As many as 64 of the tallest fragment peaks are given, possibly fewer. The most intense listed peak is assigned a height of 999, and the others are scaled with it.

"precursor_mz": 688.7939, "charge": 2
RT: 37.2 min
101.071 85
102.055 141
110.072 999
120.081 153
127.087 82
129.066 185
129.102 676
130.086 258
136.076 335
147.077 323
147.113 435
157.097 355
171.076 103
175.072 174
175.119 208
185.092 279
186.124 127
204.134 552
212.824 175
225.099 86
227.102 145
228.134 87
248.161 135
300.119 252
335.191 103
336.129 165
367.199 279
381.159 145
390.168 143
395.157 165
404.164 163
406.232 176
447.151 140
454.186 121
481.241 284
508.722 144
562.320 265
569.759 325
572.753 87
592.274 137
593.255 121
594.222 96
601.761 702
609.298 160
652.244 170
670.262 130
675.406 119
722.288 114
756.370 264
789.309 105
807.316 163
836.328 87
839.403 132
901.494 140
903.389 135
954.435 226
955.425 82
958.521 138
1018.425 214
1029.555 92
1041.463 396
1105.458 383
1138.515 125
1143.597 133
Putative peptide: SSPSDM[Oxidation]FQNYGK (99%)
Molecular formula: C58H85N15O22S | Calculated mass: 1375.5714 Da | Share of listed intensity explained: 53% | Backbone bonds with an ion: 9 of 11 | Source protein: Histidine kinase/HSP90-like ATPase domain-containing protein (DPMN_005153, A0A9D4MS56) | Protein positions: 394-405 | Species: Dreissena polymorpha | Neutral mass: 1375.573 Da
Explained peaks: 101.071: immonium Q | 120.081: immonium F | 129.102: y1-H2O | 130.086: y1-NH3 | 136.076: immonium Y | 147.077: a2 | 147.113: y1 | 175.072: b2 | 186.124: y2-H2O | 204.134: y2 | 300.119: int PSD | 367.199: y3 | 481.241: y4 | 569.759: y10-CH4SO++ | 592.274: y5-NH3 | 593.255: y10-NH3++ | 594.222: int PSDM[Oxidation]F | 601.761: y10++ | 609.298: y5 | 756.370: y6 | 839.403: y7-CH4SO | 954.435: y8-CH4SO | 1018.425: y8 | 1041.463: y9-CH4SO | 1105.458: y9 | 1138.515: y10-CH4SO

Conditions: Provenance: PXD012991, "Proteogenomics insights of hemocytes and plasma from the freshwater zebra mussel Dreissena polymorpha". The material is from Dreissena polymorpha. The sample was digested using trypsin. Instrument of acquisition: Q Exactive.